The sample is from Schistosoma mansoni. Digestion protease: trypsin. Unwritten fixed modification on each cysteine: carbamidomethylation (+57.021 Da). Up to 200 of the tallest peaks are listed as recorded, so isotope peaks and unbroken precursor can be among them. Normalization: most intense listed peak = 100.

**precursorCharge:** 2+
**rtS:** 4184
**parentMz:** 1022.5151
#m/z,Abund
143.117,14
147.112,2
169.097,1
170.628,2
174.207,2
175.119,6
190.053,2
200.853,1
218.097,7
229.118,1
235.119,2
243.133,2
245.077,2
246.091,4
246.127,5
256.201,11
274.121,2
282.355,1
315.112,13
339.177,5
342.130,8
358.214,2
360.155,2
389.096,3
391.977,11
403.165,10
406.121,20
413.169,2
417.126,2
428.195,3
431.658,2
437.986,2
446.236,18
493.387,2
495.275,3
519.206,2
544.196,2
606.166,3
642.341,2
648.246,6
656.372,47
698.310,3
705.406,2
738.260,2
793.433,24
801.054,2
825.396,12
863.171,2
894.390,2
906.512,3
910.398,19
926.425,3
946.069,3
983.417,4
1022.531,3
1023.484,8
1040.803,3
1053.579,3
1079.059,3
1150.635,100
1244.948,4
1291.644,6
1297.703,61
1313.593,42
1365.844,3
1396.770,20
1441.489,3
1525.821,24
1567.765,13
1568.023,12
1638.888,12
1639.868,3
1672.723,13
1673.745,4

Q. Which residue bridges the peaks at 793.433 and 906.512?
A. A gap of 113.079 fits leucine or isoleucine (L/I), residue mass 113.084.

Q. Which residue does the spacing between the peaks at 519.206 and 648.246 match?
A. Spacing 129.040 -> glutamate (E), residue mass 129.043.

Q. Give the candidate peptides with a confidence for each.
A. NMCIEVFPFLHPIPSSR (secure, 99%)

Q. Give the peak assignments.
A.
175.119 y1+
446.236 y4+
656.372 y6+
793.433 y7+
906.512 y8+
1053.579 y9+
1150.635 y10+
1297.703 y11+
1396.770 y12+
1525.821 y13+
1638.888 y14+
246.091 b2+
406.121 b3+
519.206 b4+
648.246 b5+
894.390 b7+
389.096 b3-NH3+
218.097 a2+
229.118 EV internal
235.119 HP internal
243.133 IE internal
246.127 CI-CO internal
274.121 CI internal
358.214 PFL internal
403.165 CIE internal
495.275 PFLH internal
705.406 PFLHPI internal

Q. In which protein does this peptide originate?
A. Heat shock protein 70 (Hsp70)-4, putative (C4QFX9), residues 433 to 449; the same sequence is also encoded elsewhere (other genes: 2).

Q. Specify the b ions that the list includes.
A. b2, b3, b4, b5 and b7.